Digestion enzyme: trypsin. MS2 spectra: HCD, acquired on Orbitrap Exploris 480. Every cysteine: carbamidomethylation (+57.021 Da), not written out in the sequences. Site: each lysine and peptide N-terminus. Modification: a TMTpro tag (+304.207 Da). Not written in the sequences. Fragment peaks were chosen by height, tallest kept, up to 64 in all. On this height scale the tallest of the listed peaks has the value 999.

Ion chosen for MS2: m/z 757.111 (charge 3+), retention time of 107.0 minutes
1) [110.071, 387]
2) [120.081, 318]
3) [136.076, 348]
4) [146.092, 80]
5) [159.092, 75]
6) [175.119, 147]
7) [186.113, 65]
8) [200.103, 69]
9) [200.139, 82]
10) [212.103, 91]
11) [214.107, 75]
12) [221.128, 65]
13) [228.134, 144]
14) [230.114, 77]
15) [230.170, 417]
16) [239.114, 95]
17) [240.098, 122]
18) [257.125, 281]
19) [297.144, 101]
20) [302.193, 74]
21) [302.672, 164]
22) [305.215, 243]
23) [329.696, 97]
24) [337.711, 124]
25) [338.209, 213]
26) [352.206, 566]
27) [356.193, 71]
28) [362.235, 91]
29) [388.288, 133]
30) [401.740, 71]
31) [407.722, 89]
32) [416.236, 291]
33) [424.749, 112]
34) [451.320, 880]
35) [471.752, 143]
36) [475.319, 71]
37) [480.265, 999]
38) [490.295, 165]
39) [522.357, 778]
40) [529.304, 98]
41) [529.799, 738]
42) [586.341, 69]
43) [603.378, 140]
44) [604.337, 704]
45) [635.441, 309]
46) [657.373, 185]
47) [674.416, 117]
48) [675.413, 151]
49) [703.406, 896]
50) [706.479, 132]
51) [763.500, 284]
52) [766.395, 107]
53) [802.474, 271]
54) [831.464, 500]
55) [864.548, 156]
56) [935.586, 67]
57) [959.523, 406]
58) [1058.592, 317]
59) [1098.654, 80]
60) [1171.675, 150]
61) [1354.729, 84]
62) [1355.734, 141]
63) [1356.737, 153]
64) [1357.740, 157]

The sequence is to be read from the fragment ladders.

Charge 3+ and m/z 757.111 put the neutral mass of the precursor at 2268.311 Da.

y series from the C-terminal end, starting value H2O + H+ (19.018):
y1 451.320: +432.302 = K(+304.21)
y2 522.357: +71.037 = A
y3 635.441: +113.084 = L/I
y4 706.479: +71.038 = A
y5 763.500: +57.021 = G
y6 864.548: +101.048 = T
y7 935.586: +71.038 = A
y8 1098.654: +163.068 = Y
Subtract the last y ion from the whole peptide (MH+): 1170.66 = a gap of unknown composition

b ions in order from the N-terminus, measured from a proton (1.007):
b1 362.235: +361.228 = G with the terminal +304.21
b2 490.295: +128.060 = Q
b3 604.337: +114.042 = N
b4 703.406: +99.069 = V
b5 831.464: +128.058 = Q
b6 959.523: +128.059 = Q
b7 1058.592: +99.069 = V
b8 1171.675: +113.083 = L/I

This spectrum was matched to GQNVQQVIYATGALAK, which has a computed mass of 2268.309 Da. Note that the steps do not separate L from I.

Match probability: 99%
Assigned peaks: y1 451.320, y2 522.357, y3 635.441, y4 706.479, y5 763.500, y6 864.548, y7 935.586, y8 1098.654, b1 362.235, b2 490.295, b3 604.337, b4 703.406, b5 831.464, b6 959.523, b7 1058.592, b8 1171.675, a4 675.413, VQ-CO internal 200.139, ATG-H2O internal 212.103, VQ internal 228.134, ATG internal 230.114, QQ internal 257.125, VQQ internal 356.193, imm(Y) 136.076, cleaved tag 305.215